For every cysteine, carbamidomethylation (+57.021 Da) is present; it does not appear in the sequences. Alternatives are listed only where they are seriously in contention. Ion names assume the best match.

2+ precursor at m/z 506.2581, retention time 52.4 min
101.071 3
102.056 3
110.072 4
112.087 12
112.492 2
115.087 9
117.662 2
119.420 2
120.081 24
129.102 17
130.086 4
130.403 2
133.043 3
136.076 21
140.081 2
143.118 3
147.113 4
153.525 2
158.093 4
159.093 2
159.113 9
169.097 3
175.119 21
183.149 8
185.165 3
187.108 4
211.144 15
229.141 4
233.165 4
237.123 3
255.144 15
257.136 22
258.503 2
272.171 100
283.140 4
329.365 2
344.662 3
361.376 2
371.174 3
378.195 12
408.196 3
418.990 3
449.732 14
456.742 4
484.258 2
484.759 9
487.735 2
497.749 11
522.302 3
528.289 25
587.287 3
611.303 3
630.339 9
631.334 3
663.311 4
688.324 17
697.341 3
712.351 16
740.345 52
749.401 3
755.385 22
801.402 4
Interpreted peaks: 102.06 Imm-E | 112.09 Imm-R-NH3 | 158.09 y1-NH3 | 159.09 Imm-W | 169.10 int. PA | 175.12 y1 | 229.14 a2 | 255.14 y2-NH3 | 257.14 b2 | 272.17 y2 | 378.20 y6++ | 408.20 b4-NH3 | 497.75 precursor-NH3++ | 587.29 y4 | 611.30 b5 | 712.35 a6 | 740.35 b6 | 755.39 y6
Leading candidate: [+43.0058]-GRPAWEPR, probability 80%; else none of these, probability 20%
Observed mass: 1010.502 Da

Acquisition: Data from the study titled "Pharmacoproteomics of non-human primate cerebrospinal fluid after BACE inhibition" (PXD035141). Sample organism: Macaca mulatta. Experimental condition: material: cerebrospinal fluid. Proteolysis: trypsin. For these measurements the instrument was Q Exactive and fragmentation was done by HCD.